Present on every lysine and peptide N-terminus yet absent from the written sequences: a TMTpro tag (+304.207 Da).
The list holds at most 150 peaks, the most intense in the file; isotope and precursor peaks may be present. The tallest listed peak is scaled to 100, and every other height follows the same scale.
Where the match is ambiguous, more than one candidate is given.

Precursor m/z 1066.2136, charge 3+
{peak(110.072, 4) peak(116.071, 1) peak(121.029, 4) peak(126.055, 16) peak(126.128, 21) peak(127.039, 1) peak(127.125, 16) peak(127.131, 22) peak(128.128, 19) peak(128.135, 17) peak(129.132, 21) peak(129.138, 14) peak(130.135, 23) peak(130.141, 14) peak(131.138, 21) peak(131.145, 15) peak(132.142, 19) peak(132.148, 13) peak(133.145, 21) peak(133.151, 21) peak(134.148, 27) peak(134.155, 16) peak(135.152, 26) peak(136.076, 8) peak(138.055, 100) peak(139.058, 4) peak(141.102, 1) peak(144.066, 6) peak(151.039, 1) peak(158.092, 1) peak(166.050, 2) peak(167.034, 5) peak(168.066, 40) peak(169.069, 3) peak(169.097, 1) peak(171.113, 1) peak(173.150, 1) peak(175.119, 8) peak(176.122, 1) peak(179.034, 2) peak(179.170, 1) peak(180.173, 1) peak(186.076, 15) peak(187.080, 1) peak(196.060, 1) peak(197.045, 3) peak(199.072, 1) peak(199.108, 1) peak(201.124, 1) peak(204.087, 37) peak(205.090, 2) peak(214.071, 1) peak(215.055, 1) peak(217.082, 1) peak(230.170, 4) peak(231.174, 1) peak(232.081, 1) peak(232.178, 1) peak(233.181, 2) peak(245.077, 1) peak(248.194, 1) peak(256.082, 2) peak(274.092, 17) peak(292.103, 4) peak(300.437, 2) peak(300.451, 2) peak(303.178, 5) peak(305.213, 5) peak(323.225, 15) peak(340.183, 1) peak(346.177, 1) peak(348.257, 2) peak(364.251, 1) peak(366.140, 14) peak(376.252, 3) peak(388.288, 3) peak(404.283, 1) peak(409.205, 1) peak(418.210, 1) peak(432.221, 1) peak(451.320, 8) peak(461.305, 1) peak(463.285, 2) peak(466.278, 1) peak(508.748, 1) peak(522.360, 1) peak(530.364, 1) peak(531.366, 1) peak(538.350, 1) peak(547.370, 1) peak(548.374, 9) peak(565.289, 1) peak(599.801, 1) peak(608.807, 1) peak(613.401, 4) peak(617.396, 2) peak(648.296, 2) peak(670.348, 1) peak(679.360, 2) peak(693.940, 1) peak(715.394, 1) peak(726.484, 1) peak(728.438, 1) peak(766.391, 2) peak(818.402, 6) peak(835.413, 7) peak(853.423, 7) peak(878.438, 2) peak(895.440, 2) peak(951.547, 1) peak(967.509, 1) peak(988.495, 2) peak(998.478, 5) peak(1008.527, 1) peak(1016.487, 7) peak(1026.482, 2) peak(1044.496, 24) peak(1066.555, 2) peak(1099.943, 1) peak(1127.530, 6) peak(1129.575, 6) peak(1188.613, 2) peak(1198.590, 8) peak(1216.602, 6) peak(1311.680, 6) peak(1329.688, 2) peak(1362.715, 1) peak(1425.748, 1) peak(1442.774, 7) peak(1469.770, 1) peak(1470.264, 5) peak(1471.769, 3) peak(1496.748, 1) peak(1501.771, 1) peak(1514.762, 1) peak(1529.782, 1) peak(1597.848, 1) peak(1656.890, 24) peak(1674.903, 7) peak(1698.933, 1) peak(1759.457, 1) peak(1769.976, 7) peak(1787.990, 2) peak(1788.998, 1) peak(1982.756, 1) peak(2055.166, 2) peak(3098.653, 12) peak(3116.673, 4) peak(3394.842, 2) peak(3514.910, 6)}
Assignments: tag reporter (126.13) | tag reporter (127.13) | tag reporter (127.13) | tag reporter (128.13) | tag reporter (128.14) | tag reporter (129.13) | tag reporter (129.14) | tag reporter (130.14) | tag reporter (130.14) | tag reporter (131.14) | tag reporter (131.15) | tag reporter (132.14) | tag reporter (132.15) | tag reporter (133.15) | tag reporter (133.15) | tag reporter (134.15) | tag reporter (134.16) | tag reporter (135.15) | imm. Y (136.08) | y1-NH3+ (158.09) | y1+ (175.12) | y1+ isotope (176.12) | y2+ (303.18) | tag ion (305.21) | a1+ (348.26) | b1+ (376.25) | y3+ (432.22) | b2+ (463.29) | y5+ (648.30) | b4+ (679.36) | b5+ (766.39) | y7+ (818.40) | b6-H2O+ (835.41) | b6+ (853.42) | a7+ (988.50) | b7-H2O+ (998.48) | b7+ (1016.49) | y9-H2O+ (1026.48) | y9+ (1044.50) | y10-H3PO4+ (1127.53) | b8+ (1129.58) | a9+ (1188.61) | b9-H2O+ (1198.59) | b9+ (1216.60) | b10-H2O+ (1311.68) | b10+ (1329.69) | b11+ (1442.77) | y12-H3PO4+ (1656.89) | y13-H3PO4+ (1769.98) | b14-H3PO4+ (2055.17)
Hits:
1) ASSESSYLSILPKT[Phospho]PEGISEEQR: very strong
Modified residues: phosphorylation on T14
Formula: C123[13C]14H225N30[15N]4O50P
Monoisotopic mass: 3195.6198 Da
Precursor error: -0.2 ppm
Backbone bonds with an ion: 16 of 22
Measured neutral mass: 3195.619 Da
Order taken from the database: S3-E4, P12-T14, P15-E16, G17-I18, S19-E20

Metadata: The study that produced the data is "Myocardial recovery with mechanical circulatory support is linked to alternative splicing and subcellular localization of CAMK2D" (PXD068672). In terms of species, the sample is from Homo sapiens. Conditions of this sample: material: left ventricular myocardium. Proteins were cut into peptides with trypsin. Analysis was carried out on Q Exactive HF-X. Fragments with a clear isotope pattern were recalculated as singly charged ions.